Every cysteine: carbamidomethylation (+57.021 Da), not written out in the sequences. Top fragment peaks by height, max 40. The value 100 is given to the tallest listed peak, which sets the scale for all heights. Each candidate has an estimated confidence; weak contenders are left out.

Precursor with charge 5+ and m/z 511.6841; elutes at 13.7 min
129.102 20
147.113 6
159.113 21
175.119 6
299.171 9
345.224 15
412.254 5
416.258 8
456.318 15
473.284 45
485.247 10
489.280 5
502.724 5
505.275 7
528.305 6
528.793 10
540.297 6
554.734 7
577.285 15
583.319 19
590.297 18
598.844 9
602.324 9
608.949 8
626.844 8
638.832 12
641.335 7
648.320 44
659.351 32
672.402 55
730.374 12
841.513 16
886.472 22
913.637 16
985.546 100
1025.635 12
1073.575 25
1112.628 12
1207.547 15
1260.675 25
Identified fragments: 175.119 (y1) | 345.224 (y3) | 416.258 (y4) | 473.284 (y5) | 602.324 (y6) | 659.351 (y7) | 730.374 (y8) | 299.171 (b3) | 412.254 (b4) | 641.335 (y7-H2O)
First choice: IGQIMKPNTPHKPLPATAGEGAVAR
Probability correct: 90%
PTMs: none
Formula: C112H188N34O32S
Calculated monoisotopic mass: 2553.3850 Da
Error: -0.3 ppm
Share of listed intensity explained: 21%
Bond coverage: 9 of 24
Protein: Succinate dehydrogenase [ubiquinone] flavoprotein subunit, mitochondrial (CHLRE_14g619133v5, A8HP06)
Protein positions: 460-484
Protein's organism: Chlamydomonas reinhardtii
Precursor neutral mass: 2553.384 Da

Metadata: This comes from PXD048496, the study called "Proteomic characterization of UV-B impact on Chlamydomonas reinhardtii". The sample was taken from Chlamydomonas reinhardtii. Sample details: material: cells, membrane-enriched pellet; treatment: UV-B; time: 16 h; medium: High Salt Medium. Digested with trypsin. The mass spectrometer used for acquisition was Q Exactive HF.